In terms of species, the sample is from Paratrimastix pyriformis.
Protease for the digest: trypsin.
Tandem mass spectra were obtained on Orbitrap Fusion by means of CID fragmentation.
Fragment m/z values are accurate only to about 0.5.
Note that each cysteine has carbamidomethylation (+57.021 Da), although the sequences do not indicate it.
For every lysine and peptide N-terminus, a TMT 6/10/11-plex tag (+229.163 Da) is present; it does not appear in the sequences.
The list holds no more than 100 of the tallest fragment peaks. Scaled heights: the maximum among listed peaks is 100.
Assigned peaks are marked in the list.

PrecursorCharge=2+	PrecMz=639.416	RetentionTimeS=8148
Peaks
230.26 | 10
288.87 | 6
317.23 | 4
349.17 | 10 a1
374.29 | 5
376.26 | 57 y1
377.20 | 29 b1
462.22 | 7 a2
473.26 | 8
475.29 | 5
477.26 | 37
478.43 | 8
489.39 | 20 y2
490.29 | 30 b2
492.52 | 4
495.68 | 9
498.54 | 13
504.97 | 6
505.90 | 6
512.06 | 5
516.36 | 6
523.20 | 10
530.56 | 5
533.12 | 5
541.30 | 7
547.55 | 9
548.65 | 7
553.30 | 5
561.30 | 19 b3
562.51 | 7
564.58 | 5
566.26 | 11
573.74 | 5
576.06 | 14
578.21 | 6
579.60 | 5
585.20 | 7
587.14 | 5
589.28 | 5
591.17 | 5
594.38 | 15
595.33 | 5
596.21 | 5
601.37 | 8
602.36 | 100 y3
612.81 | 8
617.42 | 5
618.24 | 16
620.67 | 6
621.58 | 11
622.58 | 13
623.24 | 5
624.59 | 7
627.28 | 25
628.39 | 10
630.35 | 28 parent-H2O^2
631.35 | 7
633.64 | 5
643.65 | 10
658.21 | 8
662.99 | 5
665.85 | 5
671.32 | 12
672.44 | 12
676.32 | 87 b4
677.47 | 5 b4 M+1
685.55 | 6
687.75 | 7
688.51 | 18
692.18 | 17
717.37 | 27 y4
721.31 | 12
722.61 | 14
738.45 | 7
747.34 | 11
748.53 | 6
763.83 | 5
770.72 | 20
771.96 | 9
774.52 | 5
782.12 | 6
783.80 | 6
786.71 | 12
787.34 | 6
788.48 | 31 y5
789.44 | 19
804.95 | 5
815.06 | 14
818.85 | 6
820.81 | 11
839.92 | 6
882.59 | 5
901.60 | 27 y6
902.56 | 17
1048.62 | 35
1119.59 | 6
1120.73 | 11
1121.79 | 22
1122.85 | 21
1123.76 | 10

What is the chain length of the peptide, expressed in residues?
7 amino acid residues.

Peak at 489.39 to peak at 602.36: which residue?
The separation is 112.97, consistent with leucine or isoleucine (L/I) at residue mass 113.08.

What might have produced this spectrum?
FLADLLK (confident, 99%)

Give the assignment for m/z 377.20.
The peak at m/z 377.20 is b1: the first residue (F), charge 1+.

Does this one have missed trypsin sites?
No, none.

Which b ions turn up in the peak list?
b1, b2, b3 and b4.

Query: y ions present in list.
y1, y2, y3, y4, y5 and y6.